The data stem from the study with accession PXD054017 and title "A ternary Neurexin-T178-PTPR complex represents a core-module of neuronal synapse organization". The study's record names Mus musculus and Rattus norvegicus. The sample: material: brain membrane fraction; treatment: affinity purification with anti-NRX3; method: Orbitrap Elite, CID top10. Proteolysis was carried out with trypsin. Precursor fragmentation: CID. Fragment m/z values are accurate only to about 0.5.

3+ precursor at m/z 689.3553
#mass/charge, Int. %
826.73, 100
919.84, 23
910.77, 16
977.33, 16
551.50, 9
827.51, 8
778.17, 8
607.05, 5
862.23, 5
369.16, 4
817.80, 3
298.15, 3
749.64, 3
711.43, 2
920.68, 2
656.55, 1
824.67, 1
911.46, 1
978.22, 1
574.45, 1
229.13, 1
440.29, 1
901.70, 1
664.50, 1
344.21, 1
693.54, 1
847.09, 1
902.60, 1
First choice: IDS[Formyl]APGLGDFLQLHIEQGK
Conf.: high, 85%
Not ruled out: [Formyl]-IDSAPGLGDFLQLHIEQGK (very low, 5%)
Modified residues: formylation on S3; Mass error: -1.9 ppm; Matched intensity: 84%; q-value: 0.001; Neutral mass: 2065.044 Da; Order not shown by the fragments: L7-D9, F10-K19
Identified fragments (first sequence):
229.13  b2
344.21  b3
551.50  y15+++
607.05  y10++
749.64  y13++
778.17  y14++
826.73  y15++
862.23  y16++
910.77  y17-H2O++
919.84  y17++
977.33  y18++